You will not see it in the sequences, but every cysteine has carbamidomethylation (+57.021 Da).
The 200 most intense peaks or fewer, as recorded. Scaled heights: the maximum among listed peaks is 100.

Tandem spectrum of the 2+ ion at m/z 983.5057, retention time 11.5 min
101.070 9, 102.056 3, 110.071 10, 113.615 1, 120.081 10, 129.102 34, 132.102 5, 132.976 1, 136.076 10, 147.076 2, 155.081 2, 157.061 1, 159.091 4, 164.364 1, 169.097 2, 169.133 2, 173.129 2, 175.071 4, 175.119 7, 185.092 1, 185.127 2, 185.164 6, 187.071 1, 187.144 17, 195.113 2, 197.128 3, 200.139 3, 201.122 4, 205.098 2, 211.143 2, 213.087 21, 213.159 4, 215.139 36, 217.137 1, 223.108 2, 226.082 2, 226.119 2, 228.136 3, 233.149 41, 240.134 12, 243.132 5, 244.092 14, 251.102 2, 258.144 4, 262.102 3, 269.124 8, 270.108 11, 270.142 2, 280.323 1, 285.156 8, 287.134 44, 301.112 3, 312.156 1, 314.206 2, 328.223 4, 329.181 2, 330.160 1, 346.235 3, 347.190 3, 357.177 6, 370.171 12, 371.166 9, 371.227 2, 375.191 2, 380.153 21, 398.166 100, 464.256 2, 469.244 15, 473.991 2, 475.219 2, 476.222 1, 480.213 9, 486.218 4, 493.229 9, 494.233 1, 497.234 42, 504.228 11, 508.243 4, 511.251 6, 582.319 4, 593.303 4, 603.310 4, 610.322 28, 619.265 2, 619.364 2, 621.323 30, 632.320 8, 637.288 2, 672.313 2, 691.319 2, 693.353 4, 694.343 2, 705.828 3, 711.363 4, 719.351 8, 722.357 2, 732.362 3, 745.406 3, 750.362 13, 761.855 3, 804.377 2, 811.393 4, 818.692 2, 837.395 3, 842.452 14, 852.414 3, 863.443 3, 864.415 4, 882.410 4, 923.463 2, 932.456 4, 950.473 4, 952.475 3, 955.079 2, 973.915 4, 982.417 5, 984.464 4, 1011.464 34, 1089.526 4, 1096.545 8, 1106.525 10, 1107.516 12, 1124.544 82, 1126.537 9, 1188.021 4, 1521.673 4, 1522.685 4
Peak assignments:
ion	m/z
y1 +I	132.102
y2 +T	233.149
y3 +I	346.235
y7	745.406
y8 +P	842.452
b2 +SS	175.071
b3 +S	262.102
b4 +L	375.191
b5 +E	504.228
b6 +K	632.320
b7 +S	719.351
b8 +Y	882.410
b9 +E	1011.464
b10 +L	1124.544
b14	1521.673
y2-H2O	215.139
y3-H2O	328.223
b2-H2O	157.061
b3-H2O	244.092
b4-H2O	357.177
b5-H2O	486.218
b8-H2O	864.415
b9-H2O(2+)	497.234
b10-H2O	1106.525
b10-NH3	1107.516
a2	147.076
a4	347.190
a10	1096.545
internal-PDG	270.108
internal-GQV	285.156
internal-DGQ	301.112
internal-VIT	314.206
internal-LEK	371.227
internal-PDGQ	398.166
internal-SYEL	493.229
Q immonium	101.070
E immonium	102.056
Y immonium	136.076
internal-SYEL isotope	494.233
b14 isotope	1522.685
Proposed peptide: SSSLEKSYELPDGQVITI
Posterior probability: 99%
Next best: -
Chemical formula: C86H140N20O32
Intensity explained: 52%
Observed mass: 1964.997 Da
Order not shown by the fragments: D12-Q14

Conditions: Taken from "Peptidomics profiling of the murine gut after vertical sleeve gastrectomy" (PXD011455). organism=Mus musculus. Conditions of this sample: extract: 80% acetonitrile supernatant, HLB solid phase extraction, reduced and alkylated peptides. No protease step here; the peptides were measured undigested. Spectra from Q Exactive.